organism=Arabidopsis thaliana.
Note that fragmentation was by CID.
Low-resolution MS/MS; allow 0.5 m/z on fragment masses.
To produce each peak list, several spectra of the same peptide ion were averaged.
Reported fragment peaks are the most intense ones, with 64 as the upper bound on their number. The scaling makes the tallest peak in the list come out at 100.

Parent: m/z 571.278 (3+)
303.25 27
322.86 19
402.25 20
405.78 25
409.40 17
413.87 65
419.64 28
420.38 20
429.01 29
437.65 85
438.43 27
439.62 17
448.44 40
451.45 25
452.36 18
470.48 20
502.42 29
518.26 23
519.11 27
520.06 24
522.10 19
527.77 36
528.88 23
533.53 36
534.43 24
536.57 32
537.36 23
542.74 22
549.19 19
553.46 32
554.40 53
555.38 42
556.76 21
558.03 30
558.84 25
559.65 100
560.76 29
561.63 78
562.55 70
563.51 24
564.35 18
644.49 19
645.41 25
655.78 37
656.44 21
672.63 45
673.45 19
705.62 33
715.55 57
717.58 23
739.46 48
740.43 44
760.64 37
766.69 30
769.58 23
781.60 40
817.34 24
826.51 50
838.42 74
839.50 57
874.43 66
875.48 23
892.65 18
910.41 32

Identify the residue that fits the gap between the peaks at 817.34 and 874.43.
The difference is 57.09, which corresponds to glycine (G), residue mass 57.02.

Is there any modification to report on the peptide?
Yes (an iTRAQ 8-plex tag on the N-terminus).

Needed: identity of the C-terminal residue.
R (arginine).

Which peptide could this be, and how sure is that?
[iTRAQ8plex]-FDDGVGGDNEVQR 99%

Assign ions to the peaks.
y2	303.25
y3	402.25
y5	645.41
y7	817.34
y7^2	409.40
y8	874.43
y8^2	437.65
b4	739.46
b5	838.42
b6^2	448.44
b10^2	655.78
b11^2	705.62
b12^2	769.58
b12-18^2 or y6	760.64
y8 M+1	875.48

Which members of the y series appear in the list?
y2, y3, y5, y7 and y8.

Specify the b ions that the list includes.
b4, b5, b6, b10, b11 and b12.